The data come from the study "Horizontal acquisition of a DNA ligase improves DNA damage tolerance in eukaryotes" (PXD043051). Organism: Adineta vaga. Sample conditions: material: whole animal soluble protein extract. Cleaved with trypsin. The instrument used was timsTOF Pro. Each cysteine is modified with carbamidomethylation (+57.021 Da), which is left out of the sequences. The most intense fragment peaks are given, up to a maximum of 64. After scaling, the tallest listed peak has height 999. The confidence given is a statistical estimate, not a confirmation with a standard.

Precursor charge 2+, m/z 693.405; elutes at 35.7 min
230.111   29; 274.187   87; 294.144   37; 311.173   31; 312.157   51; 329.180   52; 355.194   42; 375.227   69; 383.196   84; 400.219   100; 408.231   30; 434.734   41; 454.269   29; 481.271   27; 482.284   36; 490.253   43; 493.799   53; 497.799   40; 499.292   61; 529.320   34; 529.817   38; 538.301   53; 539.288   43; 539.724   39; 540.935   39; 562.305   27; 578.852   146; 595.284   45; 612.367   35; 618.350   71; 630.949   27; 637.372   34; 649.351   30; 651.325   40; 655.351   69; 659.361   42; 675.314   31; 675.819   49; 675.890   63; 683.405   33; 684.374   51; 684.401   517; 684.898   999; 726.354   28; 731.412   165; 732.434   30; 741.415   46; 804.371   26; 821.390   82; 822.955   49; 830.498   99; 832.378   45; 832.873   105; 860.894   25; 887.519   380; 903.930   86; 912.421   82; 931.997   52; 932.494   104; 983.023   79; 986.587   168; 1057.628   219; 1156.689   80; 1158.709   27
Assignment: QTVAVGVIKDVEK - 99%
Molecular formula: C61H108N16O20
Matched intensity: 64%
Bonds covered: 8 of 12
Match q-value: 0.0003
Precursor neutral mass: 1384.795 Da
Residues whose order the peaks leave open: Q1-T2, V7-I8, V11-K13
Annotation:
m/z 230.111: b2
m/z 311.173: b3-H2O
m/z 312.157: b3-NH3
m/z 329.180: b3
m/z 375.227: y3
m/z 383.196: b4-NH3
m/z 400.219: b4
m/z 481.271: b5-H2O
m/z 490.253: y4
m/z 493.799: y9^2+
m/z 499.292: b5
m/z 529.320: y10^2+
m/z 529.817: y10^2+ isotope
m/z 538.301: b6-H2O
m/z 539.288: b6-NH3
m/z 578.852: y11^2+
m/z 618.350: y5
m/z 637.372: b7-H2O
m/z 684.401: parent-H2O^2+
m/z 684.898: parent-NH3^2+
m/z 830.498: y7
m/z 887.519: y8
m/z 986.587: y9
m/z 1057.628: y10
m/z 1156.689: y11